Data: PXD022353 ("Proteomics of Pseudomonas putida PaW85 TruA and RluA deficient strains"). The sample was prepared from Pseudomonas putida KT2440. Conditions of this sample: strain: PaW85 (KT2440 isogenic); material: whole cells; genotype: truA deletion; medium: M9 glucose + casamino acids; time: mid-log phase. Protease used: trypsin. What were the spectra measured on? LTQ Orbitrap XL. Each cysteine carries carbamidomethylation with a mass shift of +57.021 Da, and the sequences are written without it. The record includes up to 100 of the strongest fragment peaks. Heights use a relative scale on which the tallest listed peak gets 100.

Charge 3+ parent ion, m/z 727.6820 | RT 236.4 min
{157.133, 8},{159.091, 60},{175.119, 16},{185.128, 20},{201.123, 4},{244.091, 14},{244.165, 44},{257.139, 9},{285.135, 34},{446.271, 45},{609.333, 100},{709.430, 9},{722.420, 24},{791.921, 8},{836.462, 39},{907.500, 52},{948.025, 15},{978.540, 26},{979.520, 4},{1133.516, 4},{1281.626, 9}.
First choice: GEWNSAAIAGDMAANLYGLTR
Certainty: probable
Could also be: none in contention
Chemical formula: C94H145N27O31S
Theoretical neutral mass: 2180.0321 Da
Precursor error: -3.6 ppm
Matched intensity: 76%
Bond coverage: 8 of 20
Source protein: Bifunctional chorismate mutase/prephenate dehydratase (pheA, Q88M06)
Stretches of unproven order: G1-A9, G10-M12, G18-T20
Peaks accounted for: 609.333 (y5), 159.091 (immonium W), 907.500 (y8), 446.271 (y4), 836.462 (y7), 978.540 (y9), 722.420 (y6), 185.128 (internal-AI), 175.119 (y1), 244.091 (internal-AGD), 1281.626 (y12), 157.133 (internal-AI-CO)